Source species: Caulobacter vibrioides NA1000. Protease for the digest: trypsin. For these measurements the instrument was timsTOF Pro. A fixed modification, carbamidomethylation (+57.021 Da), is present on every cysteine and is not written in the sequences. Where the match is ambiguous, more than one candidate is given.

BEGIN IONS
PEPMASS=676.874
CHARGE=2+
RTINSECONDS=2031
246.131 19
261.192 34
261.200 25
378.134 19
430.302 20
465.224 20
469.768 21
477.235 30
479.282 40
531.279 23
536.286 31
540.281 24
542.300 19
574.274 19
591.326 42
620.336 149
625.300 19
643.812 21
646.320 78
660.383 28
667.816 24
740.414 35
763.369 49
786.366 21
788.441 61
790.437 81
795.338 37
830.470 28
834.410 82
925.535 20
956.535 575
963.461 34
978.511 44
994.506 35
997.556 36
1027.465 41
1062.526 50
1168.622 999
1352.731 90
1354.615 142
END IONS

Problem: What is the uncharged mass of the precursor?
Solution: 1351.733 Da, which is the difference m/z − 1.00728 multiplied by 2.

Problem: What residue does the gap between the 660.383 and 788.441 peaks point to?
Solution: Delta = 128.058; match: glutamine (Q) (residue mass 128.059).

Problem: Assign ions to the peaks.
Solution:
y11: 1168.622
y9: 956.535
y12 2+: 620.336
p: 1352.731
y7: 788.441
b10-NH3: 963.461
y10 2+: 536.286
y6: 660.383
y9-H2O 2+: 469.768
y4: 430.302

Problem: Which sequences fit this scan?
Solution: LAPDPAQTEGLLK
Conf.: very strong, 99%

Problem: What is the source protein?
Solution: Alanine dehydrogenase (CCNA_03689, A0A0H3CC84), residues 97 to 109.